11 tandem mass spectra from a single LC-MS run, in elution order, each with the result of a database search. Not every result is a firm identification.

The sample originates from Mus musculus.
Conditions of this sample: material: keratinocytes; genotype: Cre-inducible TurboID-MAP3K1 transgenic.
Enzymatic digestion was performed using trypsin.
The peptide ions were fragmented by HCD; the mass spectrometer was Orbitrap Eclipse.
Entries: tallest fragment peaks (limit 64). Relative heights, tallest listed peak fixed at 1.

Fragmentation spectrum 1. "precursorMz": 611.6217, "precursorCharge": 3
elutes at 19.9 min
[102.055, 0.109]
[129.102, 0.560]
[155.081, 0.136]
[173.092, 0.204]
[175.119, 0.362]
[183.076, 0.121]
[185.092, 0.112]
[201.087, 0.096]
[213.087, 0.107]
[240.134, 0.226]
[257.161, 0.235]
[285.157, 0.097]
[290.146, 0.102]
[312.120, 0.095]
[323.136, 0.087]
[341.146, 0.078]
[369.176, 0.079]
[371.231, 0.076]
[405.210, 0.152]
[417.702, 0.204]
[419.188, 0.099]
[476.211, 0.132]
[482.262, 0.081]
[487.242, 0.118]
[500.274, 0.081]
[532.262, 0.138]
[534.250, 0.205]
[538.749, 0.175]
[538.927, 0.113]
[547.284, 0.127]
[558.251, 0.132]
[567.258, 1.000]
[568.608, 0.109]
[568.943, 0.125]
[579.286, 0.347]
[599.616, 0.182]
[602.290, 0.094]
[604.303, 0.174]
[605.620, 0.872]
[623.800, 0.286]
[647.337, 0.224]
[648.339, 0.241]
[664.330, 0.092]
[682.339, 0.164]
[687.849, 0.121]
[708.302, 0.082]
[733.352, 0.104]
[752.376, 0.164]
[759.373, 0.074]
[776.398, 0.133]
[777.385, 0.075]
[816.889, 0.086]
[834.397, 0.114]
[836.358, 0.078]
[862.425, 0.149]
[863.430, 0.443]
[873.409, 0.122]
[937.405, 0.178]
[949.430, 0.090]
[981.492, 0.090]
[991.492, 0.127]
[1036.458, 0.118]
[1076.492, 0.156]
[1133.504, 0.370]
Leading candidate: EAEEKLPSDTE[Carbamidomethyl]KEDR, 0.35; or EAEEKLPSDTEKE[Carbamidomethyl]DR, 0.30; or EAEEKLPSDTEK[Carbamidomethyl]EDR, 0.10
Fragment matches, assuming the first:
- 102.055: a(1)
- 173.092: a(2)
- 175.119: y(1)
- 183.076: b(2)-H2O
- 185.092: PS internal
- 201.087: b(2)
- 290.146: y(2)
- 312.120: b(3)-H2O
- 371.231: EKL internal
- 417.702: y(6)²⁺
- 419.188: y(3)
- 500.274: EEKL internal
- 547.284: y(4)
- 558.251: y(9)-H2O²⁺
- 567.258: y(9)²⁺
- 568.608: y(14)³⁺
- 568.943: y(14)³⁺+i
- 605.620: parent-H2O³⁺
- 623.800: y(10)²⁺
- 682.339: b(6)-H2O
- 687.849: y(11)²⁺
- 733.352: y(5)
- 752.376: y(12)²⁺
- 816.889: y(13)²⁺
- 834.397: y(6)
- 949.430: y(7)
- 1036.458: y(8)
- 1133.504: y(9)

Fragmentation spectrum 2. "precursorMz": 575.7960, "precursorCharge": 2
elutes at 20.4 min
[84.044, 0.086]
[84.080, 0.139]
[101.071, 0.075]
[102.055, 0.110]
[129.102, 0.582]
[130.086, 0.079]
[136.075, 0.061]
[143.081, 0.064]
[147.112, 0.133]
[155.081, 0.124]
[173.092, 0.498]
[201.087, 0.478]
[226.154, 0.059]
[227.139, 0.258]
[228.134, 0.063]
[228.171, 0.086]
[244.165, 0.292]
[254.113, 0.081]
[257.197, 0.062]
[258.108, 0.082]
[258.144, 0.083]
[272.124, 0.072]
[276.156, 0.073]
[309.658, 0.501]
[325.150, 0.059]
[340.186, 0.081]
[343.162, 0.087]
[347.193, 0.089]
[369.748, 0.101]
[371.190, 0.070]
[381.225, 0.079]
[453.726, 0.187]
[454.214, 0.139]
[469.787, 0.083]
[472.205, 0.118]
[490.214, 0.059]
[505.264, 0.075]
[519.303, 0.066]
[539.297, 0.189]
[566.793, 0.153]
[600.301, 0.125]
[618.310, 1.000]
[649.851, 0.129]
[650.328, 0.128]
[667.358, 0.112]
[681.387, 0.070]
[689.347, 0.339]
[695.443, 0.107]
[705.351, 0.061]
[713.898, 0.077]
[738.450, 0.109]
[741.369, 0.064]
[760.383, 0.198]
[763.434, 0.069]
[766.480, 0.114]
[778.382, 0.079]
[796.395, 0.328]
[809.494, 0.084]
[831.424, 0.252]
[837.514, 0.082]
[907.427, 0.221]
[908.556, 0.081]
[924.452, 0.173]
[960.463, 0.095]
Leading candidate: [Formyl]-VVQEQGTHPK, 0.85
Precursor error: -0.3 ppm | Explained intensity: 36% | Bond coverage: 7 of 9
Fragment matches:
- 84.044: imm(E-H2O)
- 84.080: imm(K-NH3)
- 101.071: imm(Q)
- 102.055: imm(E)
- 129.102: y(1)-H2O
- 130.086: y(1)-NH3
- 147.112: y(1)
- 226.154: y(2)-H2O
- 227.139: b(2)
- 244.165: y(2)
- 381.225: y(3)
- 453.726: y(8)-H2O²⁺
- 454.214: b(8)²⁺
- 539.297: y(5)
- 566.793: parent-H2O²⁺
- 650.328: y(6)-NH3
- 667.358: y(6)
- 778.382: y(7)-H2O
- 796.395: y(7)
- 907.427: b(8)
- 924.452: y(8)

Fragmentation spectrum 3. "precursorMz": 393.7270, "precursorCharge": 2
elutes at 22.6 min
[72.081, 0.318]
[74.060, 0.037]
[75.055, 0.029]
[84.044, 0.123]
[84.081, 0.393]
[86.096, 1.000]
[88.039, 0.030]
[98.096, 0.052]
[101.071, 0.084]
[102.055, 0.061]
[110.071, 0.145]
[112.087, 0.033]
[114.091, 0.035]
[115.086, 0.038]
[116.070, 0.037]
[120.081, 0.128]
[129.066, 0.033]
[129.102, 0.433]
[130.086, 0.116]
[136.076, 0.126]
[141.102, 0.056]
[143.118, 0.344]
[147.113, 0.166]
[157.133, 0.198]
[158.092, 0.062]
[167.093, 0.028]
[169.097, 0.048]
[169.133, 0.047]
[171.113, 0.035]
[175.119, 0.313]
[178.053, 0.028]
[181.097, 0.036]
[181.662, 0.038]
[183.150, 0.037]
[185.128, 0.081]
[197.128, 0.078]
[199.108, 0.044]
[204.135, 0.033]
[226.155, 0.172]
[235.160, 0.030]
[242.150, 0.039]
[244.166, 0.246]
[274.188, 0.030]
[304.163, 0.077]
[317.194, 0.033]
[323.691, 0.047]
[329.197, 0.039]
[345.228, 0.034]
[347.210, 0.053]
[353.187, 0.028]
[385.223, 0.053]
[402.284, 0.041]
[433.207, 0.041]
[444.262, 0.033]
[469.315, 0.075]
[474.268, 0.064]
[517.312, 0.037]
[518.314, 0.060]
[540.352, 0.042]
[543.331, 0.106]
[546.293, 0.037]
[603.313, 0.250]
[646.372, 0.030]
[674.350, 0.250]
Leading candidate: [Formyl]-LGADKVR, 0.65
Fragment matches:
- 72.081: imm(V)
- 84.081: imm(K-NH3)
- 86.096: imm(L/I)
- 88.039: imm(D)
- 112.087: imm(R-NH3)
- 114.091: a(1)
- 158.092: y(1)-NH3
- 171.113: a(2)
- 175.119: y(1)
- 181.097: b(2)-H2O
- 199.108: b(2)
- 242.150: a(3)
- 274.188: y(2)
- 402.284: y(3)
- 517.312: y(4)

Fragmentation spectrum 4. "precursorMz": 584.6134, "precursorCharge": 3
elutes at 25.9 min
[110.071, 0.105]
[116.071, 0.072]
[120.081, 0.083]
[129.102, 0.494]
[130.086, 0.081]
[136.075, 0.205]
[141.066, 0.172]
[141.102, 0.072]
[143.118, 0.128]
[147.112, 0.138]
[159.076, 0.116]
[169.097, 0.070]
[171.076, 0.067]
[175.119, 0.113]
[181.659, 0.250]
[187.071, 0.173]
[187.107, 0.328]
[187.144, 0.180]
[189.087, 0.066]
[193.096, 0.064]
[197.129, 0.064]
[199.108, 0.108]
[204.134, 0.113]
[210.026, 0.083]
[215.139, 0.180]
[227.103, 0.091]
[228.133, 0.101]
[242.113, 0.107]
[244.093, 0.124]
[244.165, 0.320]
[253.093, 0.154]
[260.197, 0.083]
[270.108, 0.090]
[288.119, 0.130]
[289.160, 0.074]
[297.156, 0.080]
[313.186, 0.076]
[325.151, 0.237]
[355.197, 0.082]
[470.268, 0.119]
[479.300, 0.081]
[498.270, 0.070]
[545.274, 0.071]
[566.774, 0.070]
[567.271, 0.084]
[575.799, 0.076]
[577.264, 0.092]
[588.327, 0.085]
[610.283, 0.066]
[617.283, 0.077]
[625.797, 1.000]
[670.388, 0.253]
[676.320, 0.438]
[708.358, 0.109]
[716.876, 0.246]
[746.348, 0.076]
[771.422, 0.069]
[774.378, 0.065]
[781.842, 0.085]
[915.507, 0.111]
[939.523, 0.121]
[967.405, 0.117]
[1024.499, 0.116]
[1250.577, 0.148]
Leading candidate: ADTLTPEEC[Carbamidomethyl]QQFK[Carbamidomethyl]K, 0.60; or ADTLTPEE[Carbamidomethyl]C[Carbamidomethyl]QQFKK, 0.10
Fragment matches, assuming the first:
- 120.081: imm(F)
- 129.102: y(1)-H2O
- 130.086: y(1)-NH3
- 147.112: y(1)
- 159.076: a(2)
- 187.071: b(2)
- 270.108: b(3)-H2O
- 288.119: b(3)
- 479.300: y(3)
- 577.264: y(8)²⁺
- 617.283: y(9)-NH3²⁺
- 625.797: y(9)²⁺
- 676.320: y(10)²⁺
- 774.378: y(12)-H2O²⁺
- 1024.499: y(7)
- 1250.577: y(9)

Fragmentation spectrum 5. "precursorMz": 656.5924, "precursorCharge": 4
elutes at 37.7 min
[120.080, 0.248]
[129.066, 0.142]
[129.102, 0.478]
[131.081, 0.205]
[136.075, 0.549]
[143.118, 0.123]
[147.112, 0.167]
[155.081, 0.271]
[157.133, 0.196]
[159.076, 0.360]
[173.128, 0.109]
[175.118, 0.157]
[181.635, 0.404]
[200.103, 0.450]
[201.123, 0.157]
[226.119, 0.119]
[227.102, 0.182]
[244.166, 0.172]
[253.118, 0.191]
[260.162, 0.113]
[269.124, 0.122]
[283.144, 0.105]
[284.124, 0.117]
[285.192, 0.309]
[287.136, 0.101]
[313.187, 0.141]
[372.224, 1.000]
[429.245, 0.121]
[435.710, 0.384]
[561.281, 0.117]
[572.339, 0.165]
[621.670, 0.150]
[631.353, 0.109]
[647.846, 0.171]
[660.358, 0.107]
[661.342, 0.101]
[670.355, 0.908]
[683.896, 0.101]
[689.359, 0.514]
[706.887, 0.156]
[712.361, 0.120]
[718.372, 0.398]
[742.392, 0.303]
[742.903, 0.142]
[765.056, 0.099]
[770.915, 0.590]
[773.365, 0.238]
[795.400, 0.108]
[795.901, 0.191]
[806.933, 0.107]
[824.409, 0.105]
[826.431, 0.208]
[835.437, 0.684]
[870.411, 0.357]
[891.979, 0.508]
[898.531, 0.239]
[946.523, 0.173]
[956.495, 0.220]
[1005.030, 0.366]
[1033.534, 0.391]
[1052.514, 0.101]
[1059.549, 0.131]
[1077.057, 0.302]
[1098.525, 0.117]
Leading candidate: AGAISASGPELEGAGH[Carbamidomethyl]SKFQVTVPGAK, 0.55; or AGAISASGPELEGAGHSK[Carbamidomethyl]FQVTVPGAK, 0.15
Fragment matches, assuming the first:
- 120.080: imm(F)
- 129.066: b(2)
- 129.102: y(1)-H2O
- 131.081: SA-CO internal
- 147.112: y(1)
- 155.081: GP internal
- 159.076: SA internal
- 200.103: b(3)
- 201.123: y(2)-NH3
- 226.119: PGA internal
- 227.102: PE internal
- 284.124: GPE internal
- 285.192: a(4)
- 313.187: b(4)
- 372.224: y(4)
- 572.339: y(6)
- 670.355: y(19)³⁺
- 689.359: y(20)³⁺
- 706.887: y(13)²⁺
- 712.361: b(9)
- 770.915: y(15)²⁺
- 835.437: y(16)²⁺
- 891.979: y(17)²⁺
- 946.523: y(9)
- 956.495: y(18)²⁺
- 1005.030: y(19)²⁺
- 1033.534: y(20)²⁺
- 1077.057: y(21)²⁺

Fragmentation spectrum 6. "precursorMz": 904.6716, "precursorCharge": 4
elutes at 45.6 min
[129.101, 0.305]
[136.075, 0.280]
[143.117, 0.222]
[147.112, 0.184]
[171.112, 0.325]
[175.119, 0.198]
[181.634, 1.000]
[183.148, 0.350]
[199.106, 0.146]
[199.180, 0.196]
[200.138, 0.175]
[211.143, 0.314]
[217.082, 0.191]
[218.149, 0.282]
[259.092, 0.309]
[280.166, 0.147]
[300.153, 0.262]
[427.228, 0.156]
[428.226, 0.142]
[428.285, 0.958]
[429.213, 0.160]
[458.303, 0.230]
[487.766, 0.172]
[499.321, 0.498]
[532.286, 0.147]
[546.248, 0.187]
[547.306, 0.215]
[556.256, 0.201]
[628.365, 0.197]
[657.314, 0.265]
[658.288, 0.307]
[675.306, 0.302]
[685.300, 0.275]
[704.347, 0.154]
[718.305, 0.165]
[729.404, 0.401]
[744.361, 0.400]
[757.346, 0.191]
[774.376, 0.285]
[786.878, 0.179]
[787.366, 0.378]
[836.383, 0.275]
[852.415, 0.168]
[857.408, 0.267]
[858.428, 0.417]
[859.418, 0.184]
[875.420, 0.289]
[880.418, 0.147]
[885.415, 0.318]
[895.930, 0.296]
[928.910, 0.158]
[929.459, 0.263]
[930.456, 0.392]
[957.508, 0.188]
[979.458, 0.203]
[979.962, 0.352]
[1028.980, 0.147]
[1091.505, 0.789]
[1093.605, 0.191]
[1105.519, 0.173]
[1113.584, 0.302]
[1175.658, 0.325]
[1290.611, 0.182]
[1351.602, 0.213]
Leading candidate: VAEFNNVTPLSEEEVTSVKDM[Oxidation]S[Phospho]PSAETEAPLAK, 0.95
Precursor error: -0.4 ppm | Explained intensity: 46% | Bond coverage: 16 of 32
Fragment matches:
- 129.101: y(1)-H2O
- 143.117: a(2)
- 147.112: y(1)
- 171.112: b(2)
- 200.138: y(2)-H2O
- 218.149: y(2)
- 300.153: b(3)
- 428.285: y(4)
- 429.213: b(4)-H2O
- 499.321: y(5)
- 556.256: PLSEE internal
- 628.365: y(6)
- 658.288: b(6)-NH3
- 675.306: b(6)
- 685.300: PLSEEE internal
- 729.404: y(7)
- 757.346: b(7)-NH3
- 774.376: b(7)
- 786.878: y(15)-H3PO4²⁺
- 857.408: b(8)-H2O
- 875.420: b(8)
- 885.415: y(16)²⁺
- 928.910: y(17)²⁺
- 930.456: y(18)-H3PO4²⁺
- 979.458: y(18)²⁺
- 979.962: y(18)²⁺+i
- 1028.980: y(19)²⁺
- 1113.584: y(11)

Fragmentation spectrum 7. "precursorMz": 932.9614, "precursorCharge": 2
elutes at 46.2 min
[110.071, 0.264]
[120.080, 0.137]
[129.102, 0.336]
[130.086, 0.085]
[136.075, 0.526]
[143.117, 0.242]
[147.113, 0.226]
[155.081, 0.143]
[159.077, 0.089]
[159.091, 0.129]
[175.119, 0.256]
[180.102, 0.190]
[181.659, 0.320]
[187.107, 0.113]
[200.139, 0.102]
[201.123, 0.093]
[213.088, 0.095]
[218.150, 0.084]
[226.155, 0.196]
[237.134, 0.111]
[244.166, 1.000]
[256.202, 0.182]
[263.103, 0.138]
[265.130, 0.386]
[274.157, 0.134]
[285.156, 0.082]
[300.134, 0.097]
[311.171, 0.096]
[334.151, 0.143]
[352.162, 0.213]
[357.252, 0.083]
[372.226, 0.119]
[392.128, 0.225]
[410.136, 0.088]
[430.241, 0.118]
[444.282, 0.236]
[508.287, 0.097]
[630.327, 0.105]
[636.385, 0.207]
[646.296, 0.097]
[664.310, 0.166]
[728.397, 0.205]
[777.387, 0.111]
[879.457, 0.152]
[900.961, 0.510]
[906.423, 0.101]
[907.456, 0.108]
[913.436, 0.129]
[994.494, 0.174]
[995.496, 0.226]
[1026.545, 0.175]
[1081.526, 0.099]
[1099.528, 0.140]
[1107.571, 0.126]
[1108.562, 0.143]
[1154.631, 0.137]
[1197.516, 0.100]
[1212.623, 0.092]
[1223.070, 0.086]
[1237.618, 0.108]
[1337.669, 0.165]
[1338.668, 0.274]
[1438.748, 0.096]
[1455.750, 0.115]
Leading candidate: [Formyl]-FSM[Oxidation]PGFKAEGPEVSLPK, 0.60; or FS[Formyl]M[Oxidation]PGFKAEGPEVSLPK, 0.25
Fragment matches, assuming the first:
- 120.080: imm(F)
- 129.102: y(1)-H2O
- 130.086: y(1)-NH3
- 147.113: y(1)
- 226.155: y(2)-H2O
- 244.166: y(2)
- 263.103: b(2)
- 357.252: y(3)
- 392.128: b(3)-H2O
- 410.136: b(3)
- 444.282: y(4)
- 630.327: PGFKAE internal
- 728.397: y(14)²⁺
- 900.961: parent-CH4SO²⁺
- 1026.545: y(10)
- 1154.631: y(11)
- 1438.748: y(14)-NH3

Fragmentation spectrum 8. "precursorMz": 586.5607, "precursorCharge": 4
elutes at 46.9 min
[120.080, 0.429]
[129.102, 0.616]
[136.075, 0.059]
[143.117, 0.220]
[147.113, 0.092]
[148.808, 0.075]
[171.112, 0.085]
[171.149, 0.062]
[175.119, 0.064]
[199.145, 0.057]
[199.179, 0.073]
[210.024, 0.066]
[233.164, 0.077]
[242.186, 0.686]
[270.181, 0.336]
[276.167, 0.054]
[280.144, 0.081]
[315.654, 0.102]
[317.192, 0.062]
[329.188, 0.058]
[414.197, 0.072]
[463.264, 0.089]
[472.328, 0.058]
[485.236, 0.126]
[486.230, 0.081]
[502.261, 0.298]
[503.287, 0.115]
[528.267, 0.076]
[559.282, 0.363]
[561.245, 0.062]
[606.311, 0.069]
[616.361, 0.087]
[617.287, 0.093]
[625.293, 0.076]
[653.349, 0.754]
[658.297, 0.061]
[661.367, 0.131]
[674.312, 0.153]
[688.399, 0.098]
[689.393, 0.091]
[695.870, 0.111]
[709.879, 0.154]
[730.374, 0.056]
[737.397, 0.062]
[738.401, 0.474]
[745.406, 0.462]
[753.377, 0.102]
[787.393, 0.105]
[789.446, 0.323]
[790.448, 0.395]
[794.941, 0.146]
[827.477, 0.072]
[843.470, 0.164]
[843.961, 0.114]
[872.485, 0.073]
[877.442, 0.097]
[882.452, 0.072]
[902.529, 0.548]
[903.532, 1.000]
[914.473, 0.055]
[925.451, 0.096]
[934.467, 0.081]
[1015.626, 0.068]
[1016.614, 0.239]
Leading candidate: KAPS[Phospho]PPPLGLPLRSDSFSVAAR, 0.80
Fragment matches:
- 120.080: imm(F)
- 175.119: y(1)
- 317.192: y(3)
- 329.188: b(7)-H3PO4²⁺
- 463.264: b(5)-H3PO4
- 503.287: y(5)
- 561.245: b(5)
- 653.349: y(12)²⁺
- 658.297: b(6)
- 709.879: y(13)²⁺
- 737.397: y(7)
- 738.401: y(14)²⁺
- 794.941: y(15)²⁺
- 827.477: b(9)-H3PO4
- 843.470: y(16)²⁺
- 925.451: b(9)

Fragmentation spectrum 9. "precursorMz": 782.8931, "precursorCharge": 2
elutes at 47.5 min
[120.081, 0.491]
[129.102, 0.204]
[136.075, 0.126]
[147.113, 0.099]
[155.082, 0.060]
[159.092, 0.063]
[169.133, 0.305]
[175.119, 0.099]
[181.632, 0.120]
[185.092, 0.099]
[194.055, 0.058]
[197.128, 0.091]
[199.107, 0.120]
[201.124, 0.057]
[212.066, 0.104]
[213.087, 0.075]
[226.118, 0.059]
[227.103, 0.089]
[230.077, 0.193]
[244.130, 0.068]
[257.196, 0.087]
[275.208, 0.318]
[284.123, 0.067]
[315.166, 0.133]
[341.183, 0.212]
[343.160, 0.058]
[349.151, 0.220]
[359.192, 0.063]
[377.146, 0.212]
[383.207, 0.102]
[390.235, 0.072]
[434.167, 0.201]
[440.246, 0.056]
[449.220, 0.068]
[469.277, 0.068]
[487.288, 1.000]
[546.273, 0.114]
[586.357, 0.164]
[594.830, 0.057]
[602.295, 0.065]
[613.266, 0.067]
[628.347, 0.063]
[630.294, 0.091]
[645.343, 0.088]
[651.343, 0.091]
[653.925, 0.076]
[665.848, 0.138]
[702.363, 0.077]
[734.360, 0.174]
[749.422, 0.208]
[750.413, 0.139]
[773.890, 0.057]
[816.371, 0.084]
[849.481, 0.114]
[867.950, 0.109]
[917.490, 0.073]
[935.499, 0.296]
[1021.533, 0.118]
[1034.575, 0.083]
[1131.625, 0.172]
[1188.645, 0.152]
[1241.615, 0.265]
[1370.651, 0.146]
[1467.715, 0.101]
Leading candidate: [Formyl]-SNFGPVWYVPDKK, 0.85
Precursor error: -0.3 ppm | Explained intensity: 71% | Bond coverage: 11 of 12
Fragment matches:
- 120.081: imm(F)
- 129.102: y(1)-H2O
- 136.075: imm(Y)
- 147.113: y(1)
- 155.082: GP internal
- 159.092: imm(W)
- 169.133: PV-CO internal
- 185.092: PD-CO internal
- 197.128: PV internal
- 212.066: b(2)-H2O
- 213.087: PD internal
- 230.077: b(2)
- 244.130: DK internal
- 257.196: y(2)-H2O
- 275.208: y(2)
- 341.183: PDK internal
- 349.151: a(3)
- 377.146: b(3)
- 383.207: PVW internal
- 390.235: y(3)
- 434.167: b(4)
- 449.220: VWY internal
- 469.277: y(4)-H2O
- 487.288: y(4)
- 546.273: PVWY internal
- 586.357: y(5)
- 594.830: y(10)²⁺
- 602.295: a(6)
- 613.266: b(6)-NH3
- 630.294: b(6)
- 645.343: PVWYV internal
- 749.422: y(6)
- 773.890: parent-H2O²⁺
- 816.371: b(7)
- 917.490: y(7)-H2O
- 935.499: y(7)
- 1034.575: y(8)
- 1131.625: y(9)
- 1188.645: y(10)

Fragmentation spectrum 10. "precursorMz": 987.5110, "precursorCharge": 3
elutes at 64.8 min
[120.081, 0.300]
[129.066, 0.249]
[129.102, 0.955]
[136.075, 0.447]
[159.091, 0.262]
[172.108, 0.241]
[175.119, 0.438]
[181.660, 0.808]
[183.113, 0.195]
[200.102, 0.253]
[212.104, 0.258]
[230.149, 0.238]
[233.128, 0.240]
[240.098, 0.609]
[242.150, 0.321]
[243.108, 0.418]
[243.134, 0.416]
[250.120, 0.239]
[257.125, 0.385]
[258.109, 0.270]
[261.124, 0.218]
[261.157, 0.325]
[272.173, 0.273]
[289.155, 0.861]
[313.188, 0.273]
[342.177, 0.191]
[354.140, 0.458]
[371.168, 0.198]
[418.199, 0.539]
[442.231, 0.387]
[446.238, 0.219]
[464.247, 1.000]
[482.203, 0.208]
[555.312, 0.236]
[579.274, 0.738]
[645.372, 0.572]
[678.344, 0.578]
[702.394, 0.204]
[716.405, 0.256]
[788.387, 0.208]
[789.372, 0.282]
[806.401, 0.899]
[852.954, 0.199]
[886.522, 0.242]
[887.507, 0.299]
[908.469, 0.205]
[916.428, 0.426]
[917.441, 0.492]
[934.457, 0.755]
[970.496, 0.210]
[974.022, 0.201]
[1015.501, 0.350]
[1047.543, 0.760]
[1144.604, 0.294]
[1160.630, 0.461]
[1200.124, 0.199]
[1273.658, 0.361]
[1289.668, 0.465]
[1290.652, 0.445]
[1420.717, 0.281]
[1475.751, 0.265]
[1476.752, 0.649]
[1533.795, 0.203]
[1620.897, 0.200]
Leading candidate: [Formyl]-FLEQQNQVLQTKWELLQQVDTSTR, 0.85
Precursor error: +2.4 ppm | Explained intensity: 56% | Bond coverage: 13 of 23
Fragment matches:
- 120.081: imm(F)
- 159.091: imm(W)
- 175.119: y(1)
- 230.149: TK internal
- 240.098: EQ-H2O internal
- 242.150: LQ internal
- 243.108: QN internal
- 243.134: LE internal
- 257.125: QQ internal
- 258.109: EQ internal
- 261.157: a(2)
- 289.155: b(2)
- 342.177: NQV internal
- 371.168: QQN internal
- 418.199: b(3)
- 446.238: y(4)-H2O
- 464.247: y(4)
- 579.274: y(5)
- 678.344: y(6)
- 788.387: y(7)-H2O
- 789.372: y(7)-NH3
- 806.401: y(7)
- 852.954: y(14)²⁺
- 908.469: y(15)-NH3²⁺
- 917.441: y(8)-NH3
- 934.457: y(8)
- 1047.543: y(9)
- 1160.630: y(10)
- 1289.668: y(11)
- 1290.652: b(21)-H2O²⁺
- 1475.751: y(12)

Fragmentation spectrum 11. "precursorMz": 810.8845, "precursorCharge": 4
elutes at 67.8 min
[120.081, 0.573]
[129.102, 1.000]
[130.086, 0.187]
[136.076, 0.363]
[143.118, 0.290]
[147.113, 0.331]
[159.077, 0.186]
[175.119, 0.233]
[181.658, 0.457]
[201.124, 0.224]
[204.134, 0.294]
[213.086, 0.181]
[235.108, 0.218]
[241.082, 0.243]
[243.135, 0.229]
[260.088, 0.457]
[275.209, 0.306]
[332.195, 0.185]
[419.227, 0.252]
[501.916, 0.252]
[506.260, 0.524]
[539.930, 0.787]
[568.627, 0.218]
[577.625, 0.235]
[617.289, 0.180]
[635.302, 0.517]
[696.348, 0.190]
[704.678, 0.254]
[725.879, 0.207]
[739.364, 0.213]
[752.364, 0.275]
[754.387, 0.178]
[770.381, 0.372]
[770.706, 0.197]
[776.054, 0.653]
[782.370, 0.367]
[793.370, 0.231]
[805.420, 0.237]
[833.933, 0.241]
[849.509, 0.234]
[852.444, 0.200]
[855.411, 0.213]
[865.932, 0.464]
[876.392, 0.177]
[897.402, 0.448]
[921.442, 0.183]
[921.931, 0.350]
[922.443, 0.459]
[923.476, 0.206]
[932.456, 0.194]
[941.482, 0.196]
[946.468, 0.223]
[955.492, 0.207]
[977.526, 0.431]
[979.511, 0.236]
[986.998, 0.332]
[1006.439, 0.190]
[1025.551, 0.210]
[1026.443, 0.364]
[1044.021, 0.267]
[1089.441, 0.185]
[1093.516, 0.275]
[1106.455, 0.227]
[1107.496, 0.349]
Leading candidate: M[Oxidation]RLEKEIETYH[Carbamidomethyl]NLLEGGQEDFESSGAGK, 0.20; or M[Oxidation]RLEKE[Carbamidomethyl]IETYHNLLEGGQEDFESSGAGK, 0.15; or M[Oxidation]RLEKEIE[Carbamidomethyl]TYHNLLEGGQEDFESSGAGK, 0.15; or M[Oxidation]RLE[Carbamidomethyl]KEIETYHNLLEGGQEDFESSGAGK, 0.10
Fragment matches, assuming the first:
- 120.081: imm(F)
- 129.102: y(1)-H2O
- 130.086: y(1)-NH3
- 136.076: imm(Y)
- 147.113: y(1)
- 204.134: y(2)
- 332.195: y(4)
- 419.227: y(5)
- 501.916: b(11)³⁺
- 506.260: y(6)
- 539.930: b(12)³⁺
- 577.625: b(13)³⁺
- 617.289: y(7)-H2O
- 635.302: y(7)
- 696.348: b(17)³⁺
- 752.364: b(11)²⁺
- 782.370: y(8)
- 865.932: b(13)²⁺
- 897.402: y(9)
- 986.998: b(15)²⁺
- 1026.443: y(10)
- 1044.021: b(17)²⁺